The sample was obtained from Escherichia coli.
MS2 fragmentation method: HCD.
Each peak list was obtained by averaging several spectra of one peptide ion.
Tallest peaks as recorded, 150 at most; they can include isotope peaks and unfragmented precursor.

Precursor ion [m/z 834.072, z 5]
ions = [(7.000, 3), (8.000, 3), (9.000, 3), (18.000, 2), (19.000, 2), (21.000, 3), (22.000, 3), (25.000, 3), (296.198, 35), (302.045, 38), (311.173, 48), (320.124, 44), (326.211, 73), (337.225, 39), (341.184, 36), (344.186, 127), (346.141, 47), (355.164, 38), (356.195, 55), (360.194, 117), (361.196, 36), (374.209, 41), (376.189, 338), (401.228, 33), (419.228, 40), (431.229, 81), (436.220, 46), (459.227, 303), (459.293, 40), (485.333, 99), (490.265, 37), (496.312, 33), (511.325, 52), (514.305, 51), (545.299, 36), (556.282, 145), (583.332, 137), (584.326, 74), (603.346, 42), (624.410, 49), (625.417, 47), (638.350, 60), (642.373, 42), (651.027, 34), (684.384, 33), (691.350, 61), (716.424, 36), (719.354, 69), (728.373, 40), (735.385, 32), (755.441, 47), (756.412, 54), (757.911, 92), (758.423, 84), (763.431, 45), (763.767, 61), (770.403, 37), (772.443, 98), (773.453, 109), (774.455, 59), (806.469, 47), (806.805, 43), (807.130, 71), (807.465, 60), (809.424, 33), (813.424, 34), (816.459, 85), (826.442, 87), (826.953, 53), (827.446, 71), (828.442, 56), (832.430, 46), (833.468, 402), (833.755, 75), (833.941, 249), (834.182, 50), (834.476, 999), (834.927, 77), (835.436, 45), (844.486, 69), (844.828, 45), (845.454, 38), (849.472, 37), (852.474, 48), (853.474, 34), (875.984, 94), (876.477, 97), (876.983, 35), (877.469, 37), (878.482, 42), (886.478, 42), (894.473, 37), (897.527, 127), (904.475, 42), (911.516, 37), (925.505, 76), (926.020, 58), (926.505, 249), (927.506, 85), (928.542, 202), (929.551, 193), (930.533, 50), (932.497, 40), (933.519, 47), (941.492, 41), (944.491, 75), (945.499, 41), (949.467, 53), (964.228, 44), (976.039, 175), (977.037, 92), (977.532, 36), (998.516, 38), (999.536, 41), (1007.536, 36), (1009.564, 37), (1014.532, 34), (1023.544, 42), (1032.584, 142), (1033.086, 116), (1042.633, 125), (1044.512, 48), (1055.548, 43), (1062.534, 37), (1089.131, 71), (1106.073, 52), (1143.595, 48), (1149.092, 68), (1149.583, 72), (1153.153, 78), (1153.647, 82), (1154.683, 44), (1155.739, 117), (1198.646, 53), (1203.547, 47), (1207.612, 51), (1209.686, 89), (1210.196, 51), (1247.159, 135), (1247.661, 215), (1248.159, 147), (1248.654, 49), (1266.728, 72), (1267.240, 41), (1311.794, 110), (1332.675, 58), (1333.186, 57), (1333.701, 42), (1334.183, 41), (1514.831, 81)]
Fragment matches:
1514.831  y14
757.911  y14++
826.442  y15++
875.984  y16++
584.326  y16+++
925.505  y17++
976.039  y18++
651.027  y18+++
1032.584  y19++
1089.131  y20++
1153.153  y21++
1209.686  y22++
844.486  y23+++
419.228  b4
490.265  b5
603.346  b6
773.453  b8
904.475  b9
1023.544  y19-H2O++
401.228  b4-H2O
642.373  b7-H2O
755.441  b8-H2O
886.478  b9-H2O
374.209  PYI internal
758.423  y14++ iso1
774.455  b8 iso1
826.953  y15++ iso1
827.446  y15++ iso2
844.828  y23+++ iso1
876.477  y16++ iso1
876.983  y16++ iso2
926.020  y17++ iso1
1033.086  y19++ iso1
1153.647  y21++ iso1
1210.196  y22++ iso1
Rank 1: ASIFALGIMPYISASIIIQLLTVVHPTLAEIKKEGESGR (90%)
Modified residues: none | Calculated mass: 4165.3225 Da | Species: Escherichia coli | Stretches of unproven order: A1-F4, G7-I8, P10-I16, P26-R39